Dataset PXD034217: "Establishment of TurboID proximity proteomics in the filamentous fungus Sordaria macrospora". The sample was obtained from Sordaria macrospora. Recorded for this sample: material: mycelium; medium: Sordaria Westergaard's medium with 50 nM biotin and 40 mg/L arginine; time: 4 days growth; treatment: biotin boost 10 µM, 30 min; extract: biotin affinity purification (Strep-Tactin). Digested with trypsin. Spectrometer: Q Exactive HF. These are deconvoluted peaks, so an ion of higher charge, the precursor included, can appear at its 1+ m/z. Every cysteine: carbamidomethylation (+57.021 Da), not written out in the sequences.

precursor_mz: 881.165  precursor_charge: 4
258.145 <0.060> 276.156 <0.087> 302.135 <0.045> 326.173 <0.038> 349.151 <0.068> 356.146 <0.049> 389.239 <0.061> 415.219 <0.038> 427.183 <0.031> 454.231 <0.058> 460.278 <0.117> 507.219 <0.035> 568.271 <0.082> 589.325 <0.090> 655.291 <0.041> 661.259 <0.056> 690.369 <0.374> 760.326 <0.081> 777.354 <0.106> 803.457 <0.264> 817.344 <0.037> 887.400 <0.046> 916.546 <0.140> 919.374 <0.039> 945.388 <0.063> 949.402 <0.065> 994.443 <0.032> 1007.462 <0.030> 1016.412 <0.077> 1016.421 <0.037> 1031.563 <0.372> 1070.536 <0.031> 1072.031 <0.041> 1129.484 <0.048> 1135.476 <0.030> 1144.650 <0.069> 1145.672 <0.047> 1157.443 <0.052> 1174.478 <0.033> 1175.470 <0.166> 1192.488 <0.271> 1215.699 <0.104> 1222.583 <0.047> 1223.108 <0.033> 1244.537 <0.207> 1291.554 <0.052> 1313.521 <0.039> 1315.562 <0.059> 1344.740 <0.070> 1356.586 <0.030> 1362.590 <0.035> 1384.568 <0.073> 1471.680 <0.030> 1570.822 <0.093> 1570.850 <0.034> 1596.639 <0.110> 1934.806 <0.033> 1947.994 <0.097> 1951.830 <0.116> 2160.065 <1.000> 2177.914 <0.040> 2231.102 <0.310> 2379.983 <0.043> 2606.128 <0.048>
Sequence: YGQSAGNVGDEGGVAPDIQNPEEALDLITEAIEK and a sodium ion in place of a proton (+21.982 Da), position not fixed by the fragments
Confidence: very likely, 90%
Assignments: {"y2-H2O": 258.145, "y2": 276.156, "int(TEA)": 302.135, "b3": 349.151, "int(PEE)": 356.146, "y3": 389.239, "int(ITEA)": 415.219, "int(PEEA)": 427.183, "y4": 460.278, "b5": 507.219, "y5": 589.325, "int(PEEALD)": 655.291, "b7-NH3": 661.259, "y6": 690.369, "b8-NH3": 760.326, "b8": 777.354, "y7": 803.457, "b9-NH3": 817.344, "y8": 916.546, "b10": 949.402, "y9": 1031.563, "y19-NH3²⁺": 1072.031, "b12": 1135.476, "y10": 1144.650, "b13-H2O": 1174.478, "b13-NH3": 1175.470, "b13": 1192.488, "y11": 1215.699, "b14": 1291.554, "y12": 1344.740, "b15": 1362.590, "y14": 1570.822, "b17": 1596.639, "b20-NH3": 1934.806, "b20": 1951.830, "y19": 2160.065, "b22": 2177.914, "y20": 2231.102, "b26": 2606.128}